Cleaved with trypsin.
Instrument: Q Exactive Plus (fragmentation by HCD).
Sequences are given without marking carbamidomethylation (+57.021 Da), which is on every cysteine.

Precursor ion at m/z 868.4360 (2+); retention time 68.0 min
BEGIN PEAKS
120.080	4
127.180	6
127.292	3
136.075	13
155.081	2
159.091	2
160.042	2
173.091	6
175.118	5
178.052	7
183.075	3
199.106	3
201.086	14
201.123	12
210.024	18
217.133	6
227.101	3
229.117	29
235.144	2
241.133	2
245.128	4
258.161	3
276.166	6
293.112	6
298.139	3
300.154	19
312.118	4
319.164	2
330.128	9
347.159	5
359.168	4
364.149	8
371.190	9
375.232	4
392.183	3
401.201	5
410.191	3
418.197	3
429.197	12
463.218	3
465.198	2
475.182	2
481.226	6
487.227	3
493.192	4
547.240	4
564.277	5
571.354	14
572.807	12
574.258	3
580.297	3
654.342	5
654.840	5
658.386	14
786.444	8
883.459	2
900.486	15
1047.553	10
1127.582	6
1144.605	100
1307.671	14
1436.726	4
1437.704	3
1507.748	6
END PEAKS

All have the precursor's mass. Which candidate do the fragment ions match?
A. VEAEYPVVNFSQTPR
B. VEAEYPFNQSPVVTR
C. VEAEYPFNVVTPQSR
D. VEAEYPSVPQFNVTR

B

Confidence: very high, 99%
Interpreted peaks: y10 = 1144.605; b2 = 229.117; b3 = 300.154; y8 = 900.486; y5 = 571.354; y11 = 1307.671; y6 = 658.386; internal EA = 201.086; Y immonium = 136.075; a2 = 201.123; b4 = 429.197; y10++ = 572.807; y9 = 1047.553; internal EAE = 330.128; internal AEY = 364.149; y7 = 786.444; internal EA-CO = 173.091; internal PF-CO = 217.133; y2 = 276.166; y10-NH3 = 1127.582; internal EY = 293.112; y13 = 1507.748; y11++ iso1 = 654.840; a4 = 401.201; y1 = 175.118; y11++ = 654.342; internal PFN = 359.168; internal PF = 245.128; internal EAE-H2O = 312.118; y3 = 375.232; internal EAEY = 493.192; F immonium = 120.080; internal PFNQ = 487.227; internal PFNQS = 574.258; internal EA-H2O = 183.075; y8-NH3 = 883.459